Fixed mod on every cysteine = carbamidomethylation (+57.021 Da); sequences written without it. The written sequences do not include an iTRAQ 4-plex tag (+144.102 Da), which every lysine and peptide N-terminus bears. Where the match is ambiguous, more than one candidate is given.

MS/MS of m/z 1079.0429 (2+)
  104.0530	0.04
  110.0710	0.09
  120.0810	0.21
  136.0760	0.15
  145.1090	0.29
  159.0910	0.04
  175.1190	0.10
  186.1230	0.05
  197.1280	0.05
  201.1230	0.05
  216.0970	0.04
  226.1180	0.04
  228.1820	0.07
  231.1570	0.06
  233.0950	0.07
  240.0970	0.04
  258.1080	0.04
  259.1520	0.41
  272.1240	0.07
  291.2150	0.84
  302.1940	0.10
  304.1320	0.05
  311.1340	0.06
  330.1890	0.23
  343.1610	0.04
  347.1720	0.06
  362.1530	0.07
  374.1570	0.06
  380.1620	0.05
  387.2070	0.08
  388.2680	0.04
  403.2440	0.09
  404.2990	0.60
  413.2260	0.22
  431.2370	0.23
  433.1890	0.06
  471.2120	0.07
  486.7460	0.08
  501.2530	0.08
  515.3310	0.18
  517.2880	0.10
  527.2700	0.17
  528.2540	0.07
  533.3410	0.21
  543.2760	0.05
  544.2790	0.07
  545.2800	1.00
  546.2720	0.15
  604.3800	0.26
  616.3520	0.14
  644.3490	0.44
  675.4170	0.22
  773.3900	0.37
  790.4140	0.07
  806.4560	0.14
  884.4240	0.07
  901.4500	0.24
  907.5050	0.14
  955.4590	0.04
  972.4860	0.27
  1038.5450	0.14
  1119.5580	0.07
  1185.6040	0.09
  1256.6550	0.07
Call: NATNVEQAFMTMAAEIK 0.90
Modified residues: only the fixed ones
Chemical formula: C87[13C]6H153N23[15N]2O29S2
Monoisotopic mass: 2156.0849 Da
Precursor mass error: -6.3 ppm
Bond coverage: 16 of 16
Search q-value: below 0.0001
Taxon: Mus musculus
Precursor neutral mass: 2156.071 Da
Order not shown by the fragments: none
Interpreted peaks:
545.2800,b4
291.2150,y1
404.2990,y2
644.3490,b5
259.1520,b1
773.3900,b6
145.1090,tag ion
972.4860,b8
604.3800,y4
901.4500,b7
431.2370,b3
330.1890,b2
413.2260,b3-18
675.4170,y5
533.3410,y3
120.0810,F immonium
515.3310,y3-18
527.2700,b4-18
1038.5450,y8
806.4560,y6
907.5050,y7
616.3520,a5
517.2880,a4
302.1940,a2
403.2440,a3
1185.6040,y9
884.4240,b7-17
1119.5580,b9
1256.6550,y10
233.0950,int. MT
362.1530,int. FMT-18
528.2540,b4-17
272.1240,int. AAE
347.1720,int. QAF
231.1570,a1
304.1320,int. TMA
380.1620,int. FMT
104.0530,M immonium
343.1610,int. NVE
955.4590,b8-17
258.1080,int. EQ
240.0970,int. EQ-18
216.0970,int. TN

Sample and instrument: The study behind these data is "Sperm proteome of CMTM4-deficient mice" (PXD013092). The sample was obtained from Mus musculus. The digestion used trypsin. The experiment used Q Exactive as its mass spectrometer.